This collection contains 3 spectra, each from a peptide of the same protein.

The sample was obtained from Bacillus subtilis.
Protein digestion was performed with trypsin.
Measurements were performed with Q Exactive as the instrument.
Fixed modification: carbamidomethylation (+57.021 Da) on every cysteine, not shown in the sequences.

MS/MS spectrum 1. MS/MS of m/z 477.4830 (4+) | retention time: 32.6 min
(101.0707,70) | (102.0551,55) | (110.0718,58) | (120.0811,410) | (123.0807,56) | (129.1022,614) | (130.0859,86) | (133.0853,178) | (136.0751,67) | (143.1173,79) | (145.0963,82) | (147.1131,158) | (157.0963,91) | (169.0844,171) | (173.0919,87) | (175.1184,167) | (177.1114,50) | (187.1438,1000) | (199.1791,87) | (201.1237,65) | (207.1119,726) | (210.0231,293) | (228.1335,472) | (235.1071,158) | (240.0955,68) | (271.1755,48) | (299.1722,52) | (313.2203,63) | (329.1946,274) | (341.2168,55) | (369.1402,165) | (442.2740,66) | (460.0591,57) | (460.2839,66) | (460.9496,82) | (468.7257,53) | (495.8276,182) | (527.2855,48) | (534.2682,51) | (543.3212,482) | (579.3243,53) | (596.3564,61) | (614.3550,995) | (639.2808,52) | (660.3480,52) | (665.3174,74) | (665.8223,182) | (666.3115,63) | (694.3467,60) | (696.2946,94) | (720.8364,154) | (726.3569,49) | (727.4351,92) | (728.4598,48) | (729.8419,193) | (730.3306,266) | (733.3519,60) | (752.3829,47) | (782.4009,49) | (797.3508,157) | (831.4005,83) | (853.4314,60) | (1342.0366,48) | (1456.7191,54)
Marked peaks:
175.1184  y1
579.3243  y4
694.3467  y5
831.4005  y6
534.2682  y8(2+)
665.3174  y10(2+)
729.8419  y11(2+)
720.8364  y11-18(2+)
187.1438  a2
102.0551  immonium E
110.0718  immonium H
120.0811  immonium F
Top hit: TISFEFDHVHDFKER
Probability correct: 99%
Probable second peptide in the scan: GGLIATLPGR, charge 2, m/z 477.79; its peaks: b3 228.1335, y3 329.1946, b4 341.2168, y4 442.2740, y5 543.3212, y6 614.3550

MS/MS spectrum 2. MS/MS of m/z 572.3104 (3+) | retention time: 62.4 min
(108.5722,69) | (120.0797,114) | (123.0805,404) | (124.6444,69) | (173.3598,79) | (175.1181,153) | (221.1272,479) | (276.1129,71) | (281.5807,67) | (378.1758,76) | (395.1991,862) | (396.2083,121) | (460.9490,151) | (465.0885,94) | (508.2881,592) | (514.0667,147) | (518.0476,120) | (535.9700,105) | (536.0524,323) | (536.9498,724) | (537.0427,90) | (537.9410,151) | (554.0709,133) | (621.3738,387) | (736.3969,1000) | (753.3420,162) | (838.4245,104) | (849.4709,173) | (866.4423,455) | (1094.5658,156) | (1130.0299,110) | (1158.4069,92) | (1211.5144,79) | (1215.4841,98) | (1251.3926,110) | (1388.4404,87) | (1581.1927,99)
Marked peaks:
175.1181  y1
395.1991  y3
508.2881  y4
621.3738  y5
736.3969  y6
849.4709  y7
753.3420  b6
866.4423  b7
1094.5658  b9
378.1758  y3-17
221.1272  a2
120.0797  immonium F
Top hit: TFNKDFLIDLIGYR
Probability correct: 99%

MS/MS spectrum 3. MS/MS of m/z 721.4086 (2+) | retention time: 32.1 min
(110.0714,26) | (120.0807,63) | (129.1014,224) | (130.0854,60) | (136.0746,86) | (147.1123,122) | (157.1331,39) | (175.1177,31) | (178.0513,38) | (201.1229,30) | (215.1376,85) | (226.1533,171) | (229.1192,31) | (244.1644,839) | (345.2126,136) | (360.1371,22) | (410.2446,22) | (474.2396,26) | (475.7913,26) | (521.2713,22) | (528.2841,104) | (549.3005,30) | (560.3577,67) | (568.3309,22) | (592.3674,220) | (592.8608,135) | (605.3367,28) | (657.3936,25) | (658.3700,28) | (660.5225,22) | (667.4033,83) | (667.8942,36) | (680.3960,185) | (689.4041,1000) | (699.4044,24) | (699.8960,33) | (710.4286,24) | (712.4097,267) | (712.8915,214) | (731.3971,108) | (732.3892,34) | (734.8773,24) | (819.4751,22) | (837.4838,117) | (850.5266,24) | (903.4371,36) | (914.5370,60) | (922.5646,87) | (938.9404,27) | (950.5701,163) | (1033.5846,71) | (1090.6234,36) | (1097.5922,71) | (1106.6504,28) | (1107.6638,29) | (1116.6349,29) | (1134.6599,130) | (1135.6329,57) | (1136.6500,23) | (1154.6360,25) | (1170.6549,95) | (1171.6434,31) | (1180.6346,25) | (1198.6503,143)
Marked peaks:
147.1123  y1
244.1644  y2
345.2126  y3
605.3367  y5
914.5370  y8
592.3674  y10(2+)
528.2841  b4
837.4838  b7
950.5701  b8
475.7913  b8(2+)
1097.5922  b9
549.3005  b9(2+)
1198.6503  b10
129.1014  y1-18
130.0854  y1-17
226.1533  y2-18
474.2396  y4-18
819.4751  b7-18
410.2446  b7-18(2+)
1180.6346  b10-18
1170.6549  a10
689.4041  precursor-64(2+)
712.4097  precursor-18(2+)
712.8915  precursor-17(2+)
Top hit: EEIRPLVIM[Oxidation]TPK
Probability correct: 99%

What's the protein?
2-oxoglutarate dehydrogenase E1 component (odhA, P23129).

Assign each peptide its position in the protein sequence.
TISFEFDHVHDFKER (153-167), TFNKDFLIDLIGYR (448-461), EEIRPLVIMTPK (775-786).

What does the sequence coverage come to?
41 of 944 residues (4%).